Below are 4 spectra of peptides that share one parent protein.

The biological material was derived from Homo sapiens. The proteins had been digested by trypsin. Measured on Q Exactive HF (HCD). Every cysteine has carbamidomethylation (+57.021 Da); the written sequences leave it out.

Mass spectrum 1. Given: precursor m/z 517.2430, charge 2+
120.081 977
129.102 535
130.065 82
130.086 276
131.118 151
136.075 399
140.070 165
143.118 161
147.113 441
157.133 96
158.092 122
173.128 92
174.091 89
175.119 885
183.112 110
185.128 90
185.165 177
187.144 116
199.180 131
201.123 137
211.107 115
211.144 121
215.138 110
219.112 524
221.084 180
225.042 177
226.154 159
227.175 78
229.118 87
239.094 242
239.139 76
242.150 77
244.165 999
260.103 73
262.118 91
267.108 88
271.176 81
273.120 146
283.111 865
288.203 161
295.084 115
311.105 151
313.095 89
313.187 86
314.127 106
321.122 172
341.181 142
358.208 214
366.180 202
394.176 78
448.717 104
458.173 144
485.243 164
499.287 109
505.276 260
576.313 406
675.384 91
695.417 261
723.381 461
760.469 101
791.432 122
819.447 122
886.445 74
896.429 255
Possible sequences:
1. M(ox)YFAFNPK (prob. 0.99)
Peak labels:
- 147.113: y1
- 244.165: y2
- 358.208: y3
- 505.276: y4
- 576.313: y5
- 723.381: y6
- 886.445: y7
- 311.105: b2
- 458.173: b3
- 129.102: y1-H2O
- 130.086: y1-NH3
- 226.154: y2-H2O
- 341.181: y3-NH3
- 394.176: b3-CH4SO
- 283.111: a2
- 485.243: precursor-CH4SO++
- 219.112: int. FA
- 262.118: int. FN
- 366.180: int. FAF
- 120.081: immonium F
- 136.075: immonium Y

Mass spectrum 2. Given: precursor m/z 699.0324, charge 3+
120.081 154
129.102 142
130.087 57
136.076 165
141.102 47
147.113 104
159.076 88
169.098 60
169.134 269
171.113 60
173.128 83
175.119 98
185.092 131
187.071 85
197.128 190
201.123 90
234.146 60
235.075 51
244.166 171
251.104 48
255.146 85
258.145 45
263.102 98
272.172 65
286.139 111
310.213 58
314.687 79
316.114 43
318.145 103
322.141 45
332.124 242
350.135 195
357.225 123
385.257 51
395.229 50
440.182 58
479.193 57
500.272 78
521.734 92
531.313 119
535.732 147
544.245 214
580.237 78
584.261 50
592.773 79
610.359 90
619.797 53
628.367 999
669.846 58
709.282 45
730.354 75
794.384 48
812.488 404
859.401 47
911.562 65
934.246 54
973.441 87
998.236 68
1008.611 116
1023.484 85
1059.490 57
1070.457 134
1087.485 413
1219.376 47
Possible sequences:
1. SLRPEM(ox)ENNPVLAPPSLSK (prob. 0.99)
Peak labels:
- 147.113: y1
- 234.146: y2
- 531.313: y5
- 628.367: y6
- 314.687: y6++
- 812.488: y8
- 911.562: y9
- 1008.611: y10
- 201.123: b2
- 357.225: b3
- 730.354: b6
- 859.401: b7
- 973.441: b8
- 1087.485: b9
- 544.245: b9++
- 592.773: b10++
- 129.102: y1-H2O
- 130.087: y1-NH3
- 610.359: y6-H2O
- 1023.484: b9-CH4SO
- 1070.457: b9-NH3
- 535.732: b9-NH3++
- 584.261: b10-NH3++
- 173.128: a2
- 1059.490: a9
- 141.102: int. AP-CO
- 169.098: int. AP
- 169.134: int. PV-CO
- 185.092: int. PS
- 197.128: int. PV
- 310.213: int. PVL
- 395.229: int. PPSL

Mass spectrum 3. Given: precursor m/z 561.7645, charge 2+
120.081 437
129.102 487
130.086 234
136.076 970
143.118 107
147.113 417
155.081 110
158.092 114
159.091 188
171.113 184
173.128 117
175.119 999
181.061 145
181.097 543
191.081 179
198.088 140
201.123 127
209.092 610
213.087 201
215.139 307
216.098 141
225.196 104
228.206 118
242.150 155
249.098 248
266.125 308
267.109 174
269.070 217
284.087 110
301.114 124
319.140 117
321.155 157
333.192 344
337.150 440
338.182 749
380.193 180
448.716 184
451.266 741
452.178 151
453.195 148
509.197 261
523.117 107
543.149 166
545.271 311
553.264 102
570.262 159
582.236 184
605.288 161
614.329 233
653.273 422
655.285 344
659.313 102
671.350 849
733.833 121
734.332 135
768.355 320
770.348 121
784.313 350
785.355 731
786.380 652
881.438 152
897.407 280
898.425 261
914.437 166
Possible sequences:
1. (pyro)-QPQDGYLYR (prob. 0.99)
Peak labels:
- 175.119: y1
- 338.182: y2
- 451.266: y3
- 614.329: y4
- 671.350: y5
- 786.380: y6
- 914.437: y7
- 209.092: b2
- 337.150: b3
- 452.178: b4
- 509.197: b5
- 158.092: y1-NH3
- 321.155: y2-NH3
- 897.407: y7-NH3
- 448.716: y7-H2O++
- 191.081: b2-H2O
- 319.140: b3-H2O
- 181.097: a2
- 301.114: int. QDG
- 136.076: immonium Y

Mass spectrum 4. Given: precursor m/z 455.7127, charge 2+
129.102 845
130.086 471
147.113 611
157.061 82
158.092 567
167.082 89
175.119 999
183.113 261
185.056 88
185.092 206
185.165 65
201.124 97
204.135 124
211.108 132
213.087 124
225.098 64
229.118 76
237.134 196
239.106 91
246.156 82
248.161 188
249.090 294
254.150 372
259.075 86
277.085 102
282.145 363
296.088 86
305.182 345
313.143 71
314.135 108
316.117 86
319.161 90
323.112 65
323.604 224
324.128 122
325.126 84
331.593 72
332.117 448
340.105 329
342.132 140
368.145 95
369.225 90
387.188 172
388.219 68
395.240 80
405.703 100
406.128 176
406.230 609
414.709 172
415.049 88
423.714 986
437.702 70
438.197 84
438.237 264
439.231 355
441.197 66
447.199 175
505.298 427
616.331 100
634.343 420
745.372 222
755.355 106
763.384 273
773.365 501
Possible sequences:
1. M(ox)EEVTGTK (prob. 0.99)
Peak labels:
- 147.113: y1
- 248.161: y2
- 305.182: y3
- 406.230: y4
- 505.298: y5
- 634.343: y6
- 763.384: y7
- 277.085: b2
- 406.128: b3
- 129.102: y1-H2O
- 130.086: y1-NH3
- 388.219: y4-H2O
- 616.331: y6-H2O
- 745.372: y7-H2O
- 213.087: b2-CH4SO
- 259.075: b2-H2O
- 342.132: b3-CH4SO
- 441.197: b4-CH4SO
- 249.090: a2
- 423.714: precursor-CH4SO++
- 447.199: precursor-NH3++
- 387.188: int. EVTG

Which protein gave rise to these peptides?
Insulin-like growth factor 1 receptor (IGF1R, P08069).

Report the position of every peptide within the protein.
MYFAFNPK (446-453), MEEVTGTK (462-469), QPQDGYLYR (651-659), SLRPEMENNPVLAPPSLSK (1093-1111).

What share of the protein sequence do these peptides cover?
44 out of 1367 residues (3%).